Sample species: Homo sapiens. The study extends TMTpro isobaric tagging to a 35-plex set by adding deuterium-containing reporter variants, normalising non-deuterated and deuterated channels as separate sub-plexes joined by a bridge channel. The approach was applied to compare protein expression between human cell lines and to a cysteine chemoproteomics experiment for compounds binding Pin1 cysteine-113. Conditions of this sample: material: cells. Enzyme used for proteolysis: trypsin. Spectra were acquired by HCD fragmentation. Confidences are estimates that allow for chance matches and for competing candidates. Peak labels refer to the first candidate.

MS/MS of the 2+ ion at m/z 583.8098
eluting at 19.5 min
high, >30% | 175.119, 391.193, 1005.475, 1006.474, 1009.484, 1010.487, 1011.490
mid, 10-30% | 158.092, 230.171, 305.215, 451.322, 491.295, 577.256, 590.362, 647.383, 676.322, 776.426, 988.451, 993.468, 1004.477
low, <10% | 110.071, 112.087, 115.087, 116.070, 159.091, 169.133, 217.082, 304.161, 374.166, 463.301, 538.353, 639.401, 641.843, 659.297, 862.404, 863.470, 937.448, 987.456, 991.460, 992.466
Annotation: y1+ 175.12, y2+ 304.16, y3+ 391.19, y5+ 577.26, y6+ 676.32, b1+ 491.30, b2+ 590.36, b3+ 647.38, b4+ 776.43, y1-NH3+ 158.09, y3-NH3+ 374.17, y6-NH3+ 659.30, a1+ 463.30, Imm-R-NH3 112.09, Imm-W 159.09, whole tag 305.22
Top candidate: (+304.21)-WVGESER (prob. 99%)
Elemental formula: C45[13C]7H80N12[15N]2O16
Calculated mass: 1165.6052 Da
Intensity explained: 33%
Observed mass: 1165.605 Da